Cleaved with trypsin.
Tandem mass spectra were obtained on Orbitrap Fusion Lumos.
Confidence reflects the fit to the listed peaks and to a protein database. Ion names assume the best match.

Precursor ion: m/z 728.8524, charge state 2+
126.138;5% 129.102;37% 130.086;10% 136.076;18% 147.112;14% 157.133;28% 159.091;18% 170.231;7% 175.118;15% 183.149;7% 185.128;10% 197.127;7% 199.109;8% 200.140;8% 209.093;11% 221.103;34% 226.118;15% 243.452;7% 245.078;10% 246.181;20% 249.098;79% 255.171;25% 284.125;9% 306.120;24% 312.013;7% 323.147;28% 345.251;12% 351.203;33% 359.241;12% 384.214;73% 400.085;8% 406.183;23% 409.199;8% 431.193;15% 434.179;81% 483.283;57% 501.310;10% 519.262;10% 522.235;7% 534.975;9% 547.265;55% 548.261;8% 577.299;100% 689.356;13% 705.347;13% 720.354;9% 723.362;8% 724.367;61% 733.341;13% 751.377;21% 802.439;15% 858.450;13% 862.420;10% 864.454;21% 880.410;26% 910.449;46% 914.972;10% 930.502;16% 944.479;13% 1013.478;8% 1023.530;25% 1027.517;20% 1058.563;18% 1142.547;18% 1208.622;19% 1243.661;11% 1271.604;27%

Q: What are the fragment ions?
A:
y1	147.11
y3	351.20
y5	577.30
y6	724.37
y7	910.45
y8	1023.53
y10	1208.62
b2	249.10
b3	306.12
b4	434.18
b5	547.27
b6	733.34
b7	880.41
y1-H2O	129.10
y1-NH3	130.09
a2	221.10
a4	406.18
a6	705.35
int PEG	284.13
int HGQ	323.15
int FPEG	431.19
immonium W	159.09

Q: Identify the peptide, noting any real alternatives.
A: (pyro)-QHGQLWFPEGFK
Probability: 99%